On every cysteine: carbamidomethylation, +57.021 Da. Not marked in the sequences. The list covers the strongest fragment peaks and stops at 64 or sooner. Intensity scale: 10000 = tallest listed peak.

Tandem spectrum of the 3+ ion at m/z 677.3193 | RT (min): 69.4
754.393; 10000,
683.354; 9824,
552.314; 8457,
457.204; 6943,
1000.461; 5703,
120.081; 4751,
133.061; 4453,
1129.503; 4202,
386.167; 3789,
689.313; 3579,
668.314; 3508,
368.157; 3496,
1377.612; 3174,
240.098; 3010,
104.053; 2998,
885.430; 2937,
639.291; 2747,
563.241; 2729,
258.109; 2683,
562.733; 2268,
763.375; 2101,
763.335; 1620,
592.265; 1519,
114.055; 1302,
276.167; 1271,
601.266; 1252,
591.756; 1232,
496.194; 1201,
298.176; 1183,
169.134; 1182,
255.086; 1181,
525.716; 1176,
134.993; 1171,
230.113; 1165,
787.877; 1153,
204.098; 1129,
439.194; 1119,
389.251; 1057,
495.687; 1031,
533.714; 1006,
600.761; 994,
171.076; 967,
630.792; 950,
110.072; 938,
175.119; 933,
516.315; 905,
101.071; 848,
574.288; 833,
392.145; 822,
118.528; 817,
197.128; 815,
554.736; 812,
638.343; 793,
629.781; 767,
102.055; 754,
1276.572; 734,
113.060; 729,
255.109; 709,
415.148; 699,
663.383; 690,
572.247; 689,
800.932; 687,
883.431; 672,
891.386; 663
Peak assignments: y6 at 754.393; y5 at 683.354; y4 at 552.314; b5 at 457.204; y8 at 1000.461; F immonium at 120.081; y9 at 1129.503; b4 at 386.167; y11^2 at 689.313; b4-18 at 368.157; y11 at 1377.612; b3-18 at 240.098; M immonium at 104.053; y7 at 885.430; b3 at 258.109; b1 at 114.055; y2 at 276.167; int PVT at 298.176; int PV-28 at 169.134; a3 at 230.113; b5-18 at 439.194; y3 at 389.251; b2 at 171.076; y1 at 175.119; Q immonium at 101.071; int PVTFE at 574.288; int FED at 392.145; int PV at 197.128; y10-18^2 at 629.781; E immonium at 102.055; b9-18 at 883.431
Candidates, best first:
1) [Acetyl]-AGSQAPVTFEDMAMYLTR: confident
Molecular formula: C88H136N22O29S2; Matched intensity: 67%; Taxon: Homo sapiens; Neutral mass: 2028.936 Da; Stretches of unproven order: P6-V7, T8-F9

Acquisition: Sample organism: Homo sapiens. Sample details: strain: U2OS; material: cells; extract: SUMO-modified peptides enriched; method: Q Exactive HF, fractionated; fraction: fraction 5. Spectra were acquired by HCD fragmentation.